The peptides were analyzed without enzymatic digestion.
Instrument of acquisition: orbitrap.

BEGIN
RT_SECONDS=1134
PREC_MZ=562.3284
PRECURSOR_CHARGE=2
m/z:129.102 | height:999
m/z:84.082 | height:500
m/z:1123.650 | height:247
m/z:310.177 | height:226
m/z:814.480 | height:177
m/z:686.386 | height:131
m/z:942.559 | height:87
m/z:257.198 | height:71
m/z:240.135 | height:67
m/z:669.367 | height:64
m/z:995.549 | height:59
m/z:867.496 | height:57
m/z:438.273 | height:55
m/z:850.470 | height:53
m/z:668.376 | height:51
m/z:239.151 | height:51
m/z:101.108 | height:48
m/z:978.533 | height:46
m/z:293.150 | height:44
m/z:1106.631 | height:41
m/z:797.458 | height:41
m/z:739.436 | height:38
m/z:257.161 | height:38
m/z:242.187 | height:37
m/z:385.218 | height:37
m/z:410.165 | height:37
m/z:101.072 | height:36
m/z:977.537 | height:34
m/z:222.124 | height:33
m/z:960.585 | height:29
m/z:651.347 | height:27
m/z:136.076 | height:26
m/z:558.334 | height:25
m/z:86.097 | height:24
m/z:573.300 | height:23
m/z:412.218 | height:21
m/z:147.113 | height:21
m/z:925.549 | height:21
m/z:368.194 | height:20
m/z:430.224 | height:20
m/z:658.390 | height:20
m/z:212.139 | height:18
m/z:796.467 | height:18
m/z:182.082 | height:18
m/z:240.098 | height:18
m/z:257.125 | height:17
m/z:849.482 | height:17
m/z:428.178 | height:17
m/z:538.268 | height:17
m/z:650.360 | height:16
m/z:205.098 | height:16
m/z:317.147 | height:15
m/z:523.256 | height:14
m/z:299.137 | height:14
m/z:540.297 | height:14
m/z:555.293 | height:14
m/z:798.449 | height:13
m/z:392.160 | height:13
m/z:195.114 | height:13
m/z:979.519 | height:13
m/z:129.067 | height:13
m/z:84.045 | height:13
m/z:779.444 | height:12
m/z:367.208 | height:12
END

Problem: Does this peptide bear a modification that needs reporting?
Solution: Nope.

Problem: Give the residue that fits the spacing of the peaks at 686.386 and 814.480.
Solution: Gap of 128.094 observed, consistent with residue mass 128.095 for lysine (K).

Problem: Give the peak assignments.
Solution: 182.082: y(1), 310.177: y(2), 438.273: y(3), 739.436: y(6), 867.496: y(7), 995.549: y(8), 257.161: b(2), 385.218: b(3), 573.300: b(5), 686.386: b(6), 814.480: b(7), 293.150: y(2)-NH3, 849.482: y(7)-H2O, 850.470: y(7)-NH3, 977.537: y(8)-H2O, 978.533: y(8)-NH3, 239.151: b(2)-H2O, 240.135: b(2)-NH3, 367.208: b(3)-H2O, 368.194: b(3)-NH3, 555.293: b(5)-H2O, 668.376: b(6)-H2O, 796.467: b(7)-H2O, 797.458: b(7)-NH3, 925.549: b(8)-NH3, 101.108: a(1), 658.390: a(6), 1123.650: parent, 299.137: internal-QST-H2O, 317.147: internal-QST, 84.045: imm(Q-NH3), 84.082: imm(K-NH3), 86.097: imm(L/I), 101.072: imm(Q), 136.076: imm(Y)

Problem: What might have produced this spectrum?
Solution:
- KQQSTLKKY 99%

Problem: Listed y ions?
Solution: y1, y2, y3, y6, y7 and y8.

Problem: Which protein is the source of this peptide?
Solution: Nucleolar complex protein 3 homolog (NOC3L, Q8WTT2), residues 34 to 42.

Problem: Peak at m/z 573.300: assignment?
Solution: At m/z 573.300: b(5), corresponding to the first 5 residues (KQQST), charge 1+.

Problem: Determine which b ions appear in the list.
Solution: b2, b3, b5, b6 and b7.